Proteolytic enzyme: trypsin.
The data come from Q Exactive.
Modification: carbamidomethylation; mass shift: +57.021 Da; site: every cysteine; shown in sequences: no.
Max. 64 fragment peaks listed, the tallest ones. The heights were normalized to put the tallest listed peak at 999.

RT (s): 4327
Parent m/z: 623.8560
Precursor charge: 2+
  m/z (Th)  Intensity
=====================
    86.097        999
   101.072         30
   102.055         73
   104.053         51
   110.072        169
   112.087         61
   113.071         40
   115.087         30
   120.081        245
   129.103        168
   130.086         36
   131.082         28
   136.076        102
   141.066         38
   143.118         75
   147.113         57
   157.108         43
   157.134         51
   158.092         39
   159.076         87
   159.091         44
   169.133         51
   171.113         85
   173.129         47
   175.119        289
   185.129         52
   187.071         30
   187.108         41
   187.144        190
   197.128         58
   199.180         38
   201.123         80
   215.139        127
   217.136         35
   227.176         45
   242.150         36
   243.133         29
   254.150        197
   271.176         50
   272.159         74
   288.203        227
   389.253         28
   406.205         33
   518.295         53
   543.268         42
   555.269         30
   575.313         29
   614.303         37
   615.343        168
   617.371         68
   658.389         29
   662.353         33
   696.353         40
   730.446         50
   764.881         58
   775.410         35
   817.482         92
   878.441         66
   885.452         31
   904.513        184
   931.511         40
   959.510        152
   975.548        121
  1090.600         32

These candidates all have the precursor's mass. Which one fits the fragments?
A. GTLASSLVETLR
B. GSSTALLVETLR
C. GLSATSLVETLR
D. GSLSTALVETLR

GTLASSLVETLR, listed as A. b and y ions with a match: 12 for A, 7 for B, 9 for C and 7 for D.

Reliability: high
Interpreted peaks: 86.097 (Imm-L/I), 102.055 (Imm-E), 112.087 (Imm-R-NH3), 131.082 (a2), 141.066 (b2-H2O), 157.108 (y1-H2O), 157.134 (LA-CO internal), 158.092 (y1-NH3), 159.076 (b2), 173.129 (SL-CO internal), 175.119 (y1), 185.129 (LA internal), 187.144 (TL-CO internal), 197.128 (TL-H2O internal), 201.123 (SL internal), 215.139 (TL internal), 254.150 (b3-H2O), 271.176 (y2-NH3), 272.159 (b3), 288.203 (y2), 389.253 (y3), 518.295 (y4), 615.343 (parent-NH3 2+), 617.371 (y5), 730.446 (y6), 817.482 (y7), 904.513 (y8), 931.511 (a10), 959.510 (b10), 975.548 (y9)